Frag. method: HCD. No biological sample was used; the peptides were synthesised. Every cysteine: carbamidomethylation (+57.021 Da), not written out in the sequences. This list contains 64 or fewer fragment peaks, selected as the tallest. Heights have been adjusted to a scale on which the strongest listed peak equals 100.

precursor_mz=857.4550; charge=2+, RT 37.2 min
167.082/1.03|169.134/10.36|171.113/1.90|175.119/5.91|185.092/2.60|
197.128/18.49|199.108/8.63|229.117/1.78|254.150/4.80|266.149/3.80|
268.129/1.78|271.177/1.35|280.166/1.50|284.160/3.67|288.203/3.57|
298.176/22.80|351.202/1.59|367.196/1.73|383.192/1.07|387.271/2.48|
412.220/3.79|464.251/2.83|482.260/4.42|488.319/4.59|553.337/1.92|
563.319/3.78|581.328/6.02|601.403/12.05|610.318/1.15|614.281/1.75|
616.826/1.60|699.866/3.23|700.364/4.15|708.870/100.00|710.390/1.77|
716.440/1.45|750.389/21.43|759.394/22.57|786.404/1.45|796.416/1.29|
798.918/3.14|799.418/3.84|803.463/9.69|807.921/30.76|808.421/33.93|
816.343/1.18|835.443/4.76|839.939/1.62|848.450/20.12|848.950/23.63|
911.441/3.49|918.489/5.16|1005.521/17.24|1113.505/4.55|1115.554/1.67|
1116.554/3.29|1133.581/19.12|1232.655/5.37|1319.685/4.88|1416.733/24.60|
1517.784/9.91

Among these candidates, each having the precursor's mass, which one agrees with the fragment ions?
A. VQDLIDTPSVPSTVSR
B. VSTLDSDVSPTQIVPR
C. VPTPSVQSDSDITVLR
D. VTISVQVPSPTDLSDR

Answer: C
The number of matched b and y ions is 2 for A, 2 for B, 24 for C and 2 for D.

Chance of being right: 0.99
Fragment assignments: 708.870: y13++; 808.421: y15++ 13C; 807.921: y15++; 1416.733: y13; 848.950: prec-H2O++ 13C; 298.176: b3; 759.394: y14++; 750.389: y14-H2O++; 848.450: prec-H2O++; 1133.581: y10; 197.128: b2; 1005.521: y9; 601.403: y5; 169.134: a2; 1517.784: y14; 803.463: y7; 199.108: PT internal; 581.328: b6; 175.119: y1; 1232.655: y11; 918.489: y8; 1319.685: y12; 488.319: y4; 1113.505: b11; 482.260: b5; 700.364: y13-H2O++ 13C; 799.418: y15-H2O++ 13C; 266.149: PSV-H2O internal; 412.220: PSVQ internal; 563.319: b6-H2O; 284.160: PSV internal; 288.203: y2; 911.441: b9; 1116.554: y10-NH3; 699.866: y13-H2O++; 798.918: y15-H2O++; 464.251: b5-H2O; 185.092: PS internal; 387.271: y3; 553.337: a6; 171.113: PT-CO internal; 229.117: DI internal; 614.281: PSVQSD internal; 616.826: y11++; 280.166: b3-H2O; 271.177: y2-NH3; 796.416: b8; 610.318: PTPSVQ internal; 383.192: PTPS internal; 167.082: PS-H2O internal